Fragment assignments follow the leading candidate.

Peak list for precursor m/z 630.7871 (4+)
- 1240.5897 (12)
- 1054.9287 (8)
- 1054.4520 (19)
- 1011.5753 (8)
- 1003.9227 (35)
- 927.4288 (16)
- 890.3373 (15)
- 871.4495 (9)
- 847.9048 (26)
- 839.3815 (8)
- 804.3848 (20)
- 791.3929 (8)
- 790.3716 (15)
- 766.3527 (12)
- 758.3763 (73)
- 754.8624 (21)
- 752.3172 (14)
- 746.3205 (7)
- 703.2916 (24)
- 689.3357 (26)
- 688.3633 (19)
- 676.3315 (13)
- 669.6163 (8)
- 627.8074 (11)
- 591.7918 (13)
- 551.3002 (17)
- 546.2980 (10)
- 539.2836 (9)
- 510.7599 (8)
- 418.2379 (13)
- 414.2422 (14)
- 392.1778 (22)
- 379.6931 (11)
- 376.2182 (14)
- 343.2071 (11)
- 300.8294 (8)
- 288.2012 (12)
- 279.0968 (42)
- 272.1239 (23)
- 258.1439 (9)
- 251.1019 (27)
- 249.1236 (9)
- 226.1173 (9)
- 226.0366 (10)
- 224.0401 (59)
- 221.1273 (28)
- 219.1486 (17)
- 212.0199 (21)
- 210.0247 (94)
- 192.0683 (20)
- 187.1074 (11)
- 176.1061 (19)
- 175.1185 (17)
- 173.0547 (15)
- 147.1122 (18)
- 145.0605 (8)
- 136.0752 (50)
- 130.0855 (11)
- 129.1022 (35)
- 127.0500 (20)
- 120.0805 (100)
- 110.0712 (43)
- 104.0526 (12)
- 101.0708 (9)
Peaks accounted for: 175.1185 (y1+ +R), 343.2071 (y3+ +PA), 414.2422 (y4+ +A), 551.3002 (y5+ +H), 688.3633 (y6+ +H), 591.7918 (y10++), 766.3527 (y13++ +DYA), 890.3373 (b9+), 104.0526 (imm. M), 110.0712 (imm. H), 136.0752 (imm. Y)
First choice: EHSGAYGMGVDYAYTMVHHAPAR - 90%
PTMs: none | Calculated mass: 2519.1110 Da | Intensity explained: 17% | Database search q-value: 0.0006 | Neutral mass: 2519.119 Da | Order taken from the database: E1-G9, D11-A13, Y14-V17, P21-A22

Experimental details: The protease used was trypsin. Acquisition was done on Q Exactive HF.